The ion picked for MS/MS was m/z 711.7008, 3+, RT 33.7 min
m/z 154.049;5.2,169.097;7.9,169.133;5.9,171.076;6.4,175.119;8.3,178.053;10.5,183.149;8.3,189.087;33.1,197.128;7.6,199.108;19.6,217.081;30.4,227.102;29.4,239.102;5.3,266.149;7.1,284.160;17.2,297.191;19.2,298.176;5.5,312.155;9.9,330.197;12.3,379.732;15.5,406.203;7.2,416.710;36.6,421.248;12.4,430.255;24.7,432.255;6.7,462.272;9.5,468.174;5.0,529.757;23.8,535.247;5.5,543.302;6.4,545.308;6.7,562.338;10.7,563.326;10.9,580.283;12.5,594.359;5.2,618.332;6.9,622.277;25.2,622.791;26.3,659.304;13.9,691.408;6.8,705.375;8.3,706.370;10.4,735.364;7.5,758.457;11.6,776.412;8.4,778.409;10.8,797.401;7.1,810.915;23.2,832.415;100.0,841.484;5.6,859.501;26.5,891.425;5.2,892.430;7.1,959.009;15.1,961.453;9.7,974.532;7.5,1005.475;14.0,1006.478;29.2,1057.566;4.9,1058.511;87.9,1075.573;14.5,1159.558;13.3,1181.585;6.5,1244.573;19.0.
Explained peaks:
* 175.119 = y1
* 406.203 = y4
* 535.247 = y5
* 622.277 = y6
* 735.364 = y7
* 832.415 = y8
* 416.710 = y8^2+
* 961.453 = y9
* 1058.511 = y10
* 529.757 = y10^2+
* 1159.558 = y11
* 580.283 = y11^2+
* 810.915 = y16^2+
* 959.009 = y19^2+
* 217.081 = b2
* 778.409 = b8
* 974.532 = b10
* 1075.573 = b11
* 1057.566 = b11-H2O
* 189.087 = a2
* 169.097 = internal PA
* 169.133 = internal PV-CO
* 197.128 = internal PV
* 199.108 = internal TP
* 227.102 = internal EP
* 266.149 = internal PPA
* 297.191 = internal PAK
* 298.176 = internal PVT
* 462.272 = internal PPAPV
* 562.338 = internal PAKPPA
Suggested sequence: SEPAKPPAPVTPEPLSESGSR, 0.99
Modified residues: none; Molecular formula: C92H149N25O33; Share of listed intensity explained: 61%; Source protein: Uncharacterized protein (RAM_45385, A0A9R0P7A3); Protein positions: 219-239; Neutral mass: 2132.081 Da; Order not shown by the fragments: S1-E2, P3-K5, P6-A8, P9-V10, S18-S20

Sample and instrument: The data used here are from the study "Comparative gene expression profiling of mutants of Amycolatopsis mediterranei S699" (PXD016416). Sample origin: Amycolatopsis mediterranei S699. Sample conditions: material: cells. Proteins were proteolysed with trypsin. Instrument used: Q Exactive.